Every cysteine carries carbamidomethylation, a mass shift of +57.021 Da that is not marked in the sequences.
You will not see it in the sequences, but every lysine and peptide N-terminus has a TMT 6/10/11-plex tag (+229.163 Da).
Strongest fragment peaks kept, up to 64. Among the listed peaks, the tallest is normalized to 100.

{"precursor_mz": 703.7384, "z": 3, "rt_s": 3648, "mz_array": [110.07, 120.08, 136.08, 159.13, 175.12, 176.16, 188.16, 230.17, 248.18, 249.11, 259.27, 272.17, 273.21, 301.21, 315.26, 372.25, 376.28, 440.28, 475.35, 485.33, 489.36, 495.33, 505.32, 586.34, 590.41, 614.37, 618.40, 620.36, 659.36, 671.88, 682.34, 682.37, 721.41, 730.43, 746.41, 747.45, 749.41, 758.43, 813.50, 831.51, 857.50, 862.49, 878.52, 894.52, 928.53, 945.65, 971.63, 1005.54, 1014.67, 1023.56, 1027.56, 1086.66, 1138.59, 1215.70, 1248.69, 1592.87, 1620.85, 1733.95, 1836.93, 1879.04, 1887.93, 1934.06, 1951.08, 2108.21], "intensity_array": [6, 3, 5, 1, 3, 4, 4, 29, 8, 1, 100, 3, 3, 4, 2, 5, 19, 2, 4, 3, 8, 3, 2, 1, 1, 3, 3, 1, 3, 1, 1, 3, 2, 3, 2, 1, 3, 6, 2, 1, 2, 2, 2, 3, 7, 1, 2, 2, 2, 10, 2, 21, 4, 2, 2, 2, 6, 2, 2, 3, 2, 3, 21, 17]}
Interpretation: AAIEKN[+0.9840]EFEEIK [very strong, 99%]
Monoisotopic mass: 2108.1974 Da | Precursor mass error: -1.9 ppm | Neutral mass: 2108.193 Da
What each peak is: 230.17 intact tag; 1086.66 b6; 376.28 y1; 1023.56 y6; 489.36 y2; 1620.85 b10; 372.25 b2; 1138.59 y7; 301.21 b1; 614.37 b4; 749.41 int. KN[+0.9840]EF; 894.52 y5; 485.33 b3; 120.08 F immonium; 618.40 y3; 273.21 a1; 1215.70 b7; 971.63 b5; 1592.87 a10; 1733.95 b11; 746.41 b9++; 1005.54 y6-H2O; 747.45 y4

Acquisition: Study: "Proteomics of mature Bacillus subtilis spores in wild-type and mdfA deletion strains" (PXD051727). The sample originates from Bacillus subtilis PY79. Conditions of this sample: strain: PY79; material: mature spores; extract: high pH reversed-phase peptide fraction; fraction: 3. Cleavage enzyme: trypsin. Mass spectrometer: Orbitrap Fusion.